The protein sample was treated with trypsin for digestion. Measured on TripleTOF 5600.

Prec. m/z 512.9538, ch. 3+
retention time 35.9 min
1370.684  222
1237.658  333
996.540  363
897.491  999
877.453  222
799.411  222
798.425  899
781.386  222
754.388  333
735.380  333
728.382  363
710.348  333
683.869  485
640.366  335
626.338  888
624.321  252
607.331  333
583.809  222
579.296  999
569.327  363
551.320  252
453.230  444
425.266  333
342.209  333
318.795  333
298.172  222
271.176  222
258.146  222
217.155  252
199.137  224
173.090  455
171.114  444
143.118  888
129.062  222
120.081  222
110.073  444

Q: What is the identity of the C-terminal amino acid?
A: Arginine, R.

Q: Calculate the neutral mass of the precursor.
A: Subtract 1.00728 from the m/z and multiply the result by 3: 1535.840 Da.

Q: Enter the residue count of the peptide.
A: 15 amino acid residues.

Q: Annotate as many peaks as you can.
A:
425.266	y3 +LHR
569.327	y5 +GS
626.338	y6 +G
798.425	y8 +AT
897.491	y9 +V
996.540	y10 +V
683.869	y13++ +QEL
171.114	b2 +GL
640.366	b6
710.348	y7-NH3
781.386	y8-NH3
143.118	a2
271.176	a3
258.146	int(GSL)
110.073	imm(H)

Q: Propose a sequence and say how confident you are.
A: GLQELVVATGGSLHR
Estimated confidence: very strong, 99%

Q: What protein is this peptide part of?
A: Gamma-glutamyl-gamma-aminobutyrate hydrolase (puuD, Q8X7G2, Escherichia coli), residues 116 to 130.